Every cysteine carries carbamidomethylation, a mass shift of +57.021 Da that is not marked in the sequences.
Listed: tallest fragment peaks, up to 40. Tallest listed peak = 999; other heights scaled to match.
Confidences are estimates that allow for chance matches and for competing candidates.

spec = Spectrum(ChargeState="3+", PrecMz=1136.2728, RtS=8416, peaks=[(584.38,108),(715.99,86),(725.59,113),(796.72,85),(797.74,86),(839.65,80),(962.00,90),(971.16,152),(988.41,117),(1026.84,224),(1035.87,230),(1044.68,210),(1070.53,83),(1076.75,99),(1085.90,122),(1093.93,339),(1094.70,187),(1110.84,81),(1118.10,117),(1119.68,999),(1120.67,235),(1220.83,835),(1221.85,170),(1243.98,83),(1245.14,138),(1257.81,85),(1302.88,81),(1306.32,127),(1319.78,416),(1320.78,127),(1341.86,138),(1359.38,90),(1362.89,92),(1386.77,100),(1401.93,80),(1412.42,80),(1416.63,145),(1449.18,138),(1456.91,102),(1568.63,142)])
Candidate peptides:
#1 EYAIVNLDQLNK[Label:13C(6)15N(2)]FEDGTEVTPALLVESGVVK[Label:13C(6)15N(2)] - strong, 90%
Formula: C140[13C]12H244N32[15N]4O51
Calculated monoisotopic mass: 3405.7890 Da
Precursor error: +2.2 ppm
Protein match: Large ribosomal subunit protein uL15 (rplO, A6QJ73)
Location: 73-103
Taxon: Staphylococcus aureus
Stretches of unproven order: E1-V5, L7-D8, Q9-E18, P21-L24, V25-K31
Assignments: y7 (725.59) | y11 (1119.68) | y12 (1220.83) | y13 (1319.78) | y23 2+ (1245.14) | y25 2+ (1359.38) | y26 2+ (1416.63) | b18 2+ (1044.68) | b19 2+ (1093.93) | b24 2+ (1341.86) | y27-H2O 2+ (1456.91) | b17-H2O 2+ (971.16) | b29-H2O 2+ (1568.63) | y24 2+ or y13-NH3 (1302.88) | y11 isotope (1120.67) | y12 isotope (1221.85) | y13 isotope (1320.78)

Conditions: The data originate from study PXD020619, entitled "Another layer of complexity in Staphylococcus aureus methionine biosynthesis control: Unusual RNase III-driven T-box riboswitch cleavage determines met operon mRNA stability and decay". Taxonomy: Staphylococcus aureus subsp. aureus str. Newman. Proteolytic enzyme: trypsin. Fragmentation method: CID. Low-resolution MS/MS; allow 0.5 m/z on fragment masses.